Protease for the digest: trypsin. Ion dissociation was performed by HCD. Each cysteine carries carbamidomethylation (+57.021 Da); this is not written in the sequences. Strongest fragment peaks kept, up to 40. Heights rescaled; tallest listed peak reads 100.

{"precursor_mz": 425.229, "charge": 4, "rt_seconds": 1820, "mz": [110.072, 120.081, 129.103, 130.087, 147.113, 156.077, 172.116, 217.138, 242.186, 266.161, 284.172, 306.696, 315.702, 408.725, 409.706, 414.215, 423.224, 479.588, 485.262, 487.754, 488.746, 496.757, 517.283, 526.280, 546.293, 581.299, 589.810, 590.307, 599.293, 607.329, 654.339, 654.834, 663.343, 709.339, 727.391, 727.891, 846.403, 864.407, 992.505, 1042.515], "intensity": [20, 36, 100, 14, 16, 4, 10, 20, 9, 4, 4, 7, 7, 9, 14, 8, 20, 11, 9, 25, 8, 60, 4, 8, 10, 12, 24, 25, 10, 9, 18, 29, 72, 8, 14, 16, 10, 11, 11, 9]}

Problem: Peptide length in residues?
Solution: 13 residues in total.

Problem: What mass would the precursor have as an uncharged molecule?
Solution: Neutral mass = 4 × (m/z − 1.00728) = 1696.887 Da.

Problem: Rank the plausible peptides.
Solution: MLKFSVFYRNQHK - confident

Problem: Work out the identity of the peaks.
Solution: {"y1-H2O": 129.103, "y10²⁺": 663.343, "y7²⁺": 496.757, "imm. F": 120.081, "y10-NH3²⁺": 654.834, "b5-NH3": 590.307, "y9²⁺": 589.810, "imm. H": 110.072, "a2": 217.138, "y6²⁺": 423.224, "y10-H2O²⁺": 654.339, "y1": 147.113, "y11²⁺ M+1": 727.891, "y11²⁺": 727.391, "y1-NH3": 130.087, "y9-NH3²⁺": 581.299, "y7": 992.505, "y8²⁺": 546.293, "y11³⁺": 485.262, "b5": 607.329, "int. LK": 242.186, "y4": 526.280, "y2": 284.172, "y2-H2O": 266.161}

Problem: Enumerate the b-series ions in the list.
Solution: b5.